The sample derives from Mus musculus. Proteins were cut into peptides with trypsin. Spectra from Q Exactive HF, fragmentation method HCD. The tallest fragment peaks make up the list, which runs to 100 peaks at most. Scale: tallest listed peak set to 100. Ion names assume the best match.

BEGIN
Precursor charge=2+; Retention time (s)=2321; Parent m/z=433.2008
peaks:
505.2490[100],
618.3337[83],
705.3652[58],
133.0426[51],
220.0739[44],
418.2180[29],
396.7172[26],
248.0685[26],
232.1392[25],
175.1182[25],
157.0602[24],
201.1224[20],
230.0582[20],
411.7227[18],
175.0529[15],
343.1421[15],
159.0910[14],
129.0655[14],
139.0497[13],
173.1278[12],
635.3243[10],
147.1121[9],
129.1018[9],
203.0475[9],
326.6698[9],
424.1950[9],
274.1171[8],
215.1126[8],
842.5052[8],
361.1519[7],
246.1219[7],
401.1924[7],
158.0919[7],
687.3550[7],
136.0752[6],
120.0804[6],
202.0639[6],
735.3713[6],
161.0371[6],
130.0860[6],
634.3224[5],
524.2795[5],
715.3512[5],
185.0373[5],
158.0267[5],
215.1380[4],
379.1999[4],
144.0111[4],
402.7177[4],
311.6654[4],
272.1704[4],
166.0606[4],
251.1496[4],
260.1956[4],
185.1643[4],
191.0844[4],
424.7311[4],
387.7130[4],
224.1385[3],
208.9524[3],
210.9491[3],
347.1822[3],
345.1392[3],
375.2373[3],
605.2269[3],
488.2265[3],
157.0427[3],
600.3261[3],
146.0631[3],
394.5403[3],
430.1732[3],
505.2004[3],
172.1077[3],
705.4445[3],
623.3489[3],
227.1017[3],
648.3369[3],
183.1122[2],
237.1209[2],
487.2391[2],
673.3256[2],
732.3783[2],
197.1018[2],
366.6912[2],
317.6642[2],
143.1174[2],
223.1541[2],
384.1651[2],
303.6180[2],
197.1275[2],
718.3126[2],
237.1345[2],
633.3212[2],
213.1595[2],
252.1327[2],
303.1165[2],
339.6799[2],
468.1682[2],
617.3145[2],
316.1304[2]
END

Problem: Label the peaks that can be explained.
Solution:
  133.0426 a1
  158.0919 y1-NH3
  159.0910 immonium W
  173.1278 internal SL-CO
  175.1182 y1
  183.1122 internal SL-H2O
  201.1224 internal SL
  215.1126 y2-NH3
  220.0739 a2
  230.0582 b2-H2O
  232.1392 y2
  246.1219 internal SW-CO
  248.0685 b2
  274.1171 internal SW
  343.1421 b3-H2O
  361.1519 b3
  401.1924 y3-NH3
  418.2180 y3
  424.1950 precursor-H2O^2+
  430.1732 b4-H2O
  487.2391 y4-H2O
  488.2265 y4-NH3
  505.2490 y4
  600.3261 y5-H2O
  618.3337 y5
  687.3550 y6-H2O
  705.3652 y6

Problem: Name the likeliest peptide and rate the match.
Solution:
* C(cam)SLSWGR: high

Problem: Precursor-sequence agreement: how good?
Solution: Theoretical m/z 433.2029; mass error -4.8 ppm.

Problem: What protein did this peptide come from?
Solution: Titin (Ttn, A2ASS6), residues 27689 to 27695.